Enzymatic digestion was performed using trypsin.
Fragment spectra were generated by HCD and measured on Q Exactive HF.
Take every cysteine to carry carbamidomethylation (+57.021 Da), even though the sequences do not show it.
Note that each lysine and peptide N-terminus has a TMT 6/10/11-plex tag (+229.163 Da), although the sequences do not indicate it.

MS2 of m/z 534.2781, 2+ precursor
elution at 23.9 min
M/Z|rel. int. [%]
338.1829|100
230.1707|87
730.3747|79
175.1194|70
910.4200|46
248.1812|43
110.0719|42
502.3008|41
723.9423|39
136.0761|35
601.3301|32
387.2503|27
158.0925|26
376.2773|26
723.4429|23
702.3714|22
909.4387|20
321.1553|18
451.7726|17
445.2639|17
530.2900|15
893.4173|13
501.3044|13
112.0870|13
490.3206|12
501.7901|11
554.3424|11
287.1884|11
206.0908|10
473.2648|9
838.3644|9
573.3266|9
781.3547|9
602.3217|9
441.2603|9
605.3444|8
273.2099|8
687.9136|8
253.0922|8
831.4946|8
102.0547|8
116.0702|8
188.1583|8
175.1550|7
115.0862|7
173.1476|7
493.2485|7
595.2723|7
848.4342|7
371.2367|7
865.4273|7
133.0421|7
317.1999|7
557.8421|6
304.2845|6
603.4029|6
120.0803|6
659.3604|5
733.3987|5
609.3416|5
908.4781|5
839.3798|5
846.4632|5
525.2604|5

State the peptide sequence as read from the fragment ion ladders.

Since the precursor at m/z 534.2781 has charge 2+, its neutral mass is 1066.542 Da.

Here is the y series, read from the C-terminus and starting from water plus a proton (19.018):
y1 175.1194: +156.1016 = R
y2 338.1829: +163.0635 = Y
y(n) 595.2723: +257.0894 = possibly C(+57.02) + P, or E + Q
y(n) 781.3547: +186.0824 = W
From: last y ion; to: whole peptide (MH+); difference: 286.19 = G with the terminal +229.16

Starting from a proton (1.007), the b series reads from the N-terminus:
b1 287.1884: +286.1811 = G with the terminal +229.16
b2 473.2648: +186.0764 = W
b3 530.2900: +57.0252 = G
b4 601.3301: +71.0401 = A
b5 730.3747: +129.0446 = E
Delta mass, final b ion to full peptide (MH+ minus water): 319.16 = possibly R + Y

Result: GWGAEYR, 1066.540 Da (calculated).

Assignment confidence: 99%
Fragment assignments: y2 at 338.18 | whole tag at 230.17 | b5 at 730.37 | y1 at 175.12 | a3 at 502.30 | imm Y at 136.08 | b4 at 601.33 | y1-17 at 158.09 | a5 at 702.37 | y2-17 at 321.16 | b3 at 530.29 | imm R-17 at 112.09 | b1 at 287.19 | b2 at 473.26 | y6 at 781.35 | imm E at 102.05 | y5 at 595.27